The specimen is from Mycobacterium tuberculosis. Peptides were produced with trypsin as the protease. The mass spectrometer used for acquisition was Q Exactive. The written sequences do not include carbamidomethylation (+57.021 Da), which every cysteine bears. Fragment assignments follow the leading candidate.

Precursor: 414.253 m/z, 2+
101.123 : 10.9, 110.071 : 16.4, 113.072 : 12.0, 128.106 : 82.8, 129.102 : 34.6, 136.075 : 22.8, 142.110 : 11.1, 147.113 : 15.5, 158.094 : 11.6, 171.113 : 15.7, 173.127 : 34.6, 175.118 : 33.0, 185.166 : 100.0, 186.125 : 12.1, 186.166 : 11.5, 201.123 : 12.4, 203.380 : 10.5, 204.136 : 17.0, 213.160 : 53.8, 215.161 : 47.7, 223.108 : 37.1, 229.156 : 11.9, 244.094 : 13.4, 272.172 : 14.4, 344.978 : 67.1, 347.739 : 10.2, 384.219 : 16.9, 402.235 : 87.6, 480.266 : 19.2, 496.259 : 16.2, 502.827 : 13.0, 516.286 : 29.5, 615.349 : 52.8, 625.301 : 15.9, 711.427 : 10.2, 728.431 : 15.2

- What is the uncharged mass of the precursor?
  With 1.00728 as the proton mass, (m/z − 1.00728) × 2 = 826.491 Da.

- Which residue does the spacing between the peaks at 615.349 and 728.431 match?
  Between the peaks lies a gap of 113.082, matching leucine or isoleucine (L/I), for which the residue mass is 113.084.

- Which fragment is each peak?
  147.11: y1; 204.14: y2; 402.24: y4; 615.35: y6; 728.43: y7; 213.16: b2; 129.10: y1-H2O; 186.13: y2-H2O; 185.17: a2

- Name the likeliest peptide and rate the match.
  VLVNPTGK
P(correct): 99%

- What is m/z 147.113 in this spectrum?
  At m/z 147.113 the ion is y1, which denotes the last residue (K), charge 1+.